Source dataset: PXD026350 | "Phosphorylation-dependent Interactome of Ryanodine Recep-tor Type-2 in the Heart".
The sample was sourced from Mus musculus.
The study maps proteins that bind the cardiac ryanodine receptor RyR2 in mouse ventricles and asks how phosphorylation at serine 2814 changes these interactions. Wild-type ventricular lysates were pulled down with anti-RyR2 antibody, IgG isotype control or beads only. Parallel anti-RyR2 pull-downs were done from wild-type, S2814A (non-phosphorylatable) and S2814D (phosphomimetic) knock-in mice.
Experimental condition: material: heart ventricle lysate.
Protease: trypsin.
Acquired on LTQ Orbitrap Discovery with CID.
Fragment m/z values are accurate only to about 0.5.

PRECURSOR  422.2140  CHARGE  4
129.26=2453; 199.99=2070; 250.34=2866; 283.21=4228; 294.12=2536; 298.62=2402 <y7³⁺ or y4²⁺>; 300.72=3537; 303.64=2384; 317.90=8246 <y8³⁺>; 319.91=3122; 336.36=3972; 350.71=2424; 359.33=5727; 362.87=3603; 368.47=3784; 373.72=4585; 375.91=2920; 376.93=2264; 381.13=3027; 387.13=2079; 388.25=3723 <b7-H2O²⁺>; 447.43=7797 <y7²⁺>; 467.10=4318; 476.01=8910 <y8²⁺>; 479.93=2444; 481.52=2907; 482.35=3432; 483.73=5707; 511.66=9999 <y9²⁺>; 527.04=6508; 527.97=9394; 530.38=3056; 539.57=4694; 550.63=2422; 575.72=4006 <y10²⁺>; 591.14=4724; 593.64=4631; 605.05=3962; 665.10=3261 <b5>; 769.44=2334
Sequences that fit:
* QEYDEAGPSIVH[Carbamidomethyl]RK - 35%
Precursor neutral mass: 1684.827 Da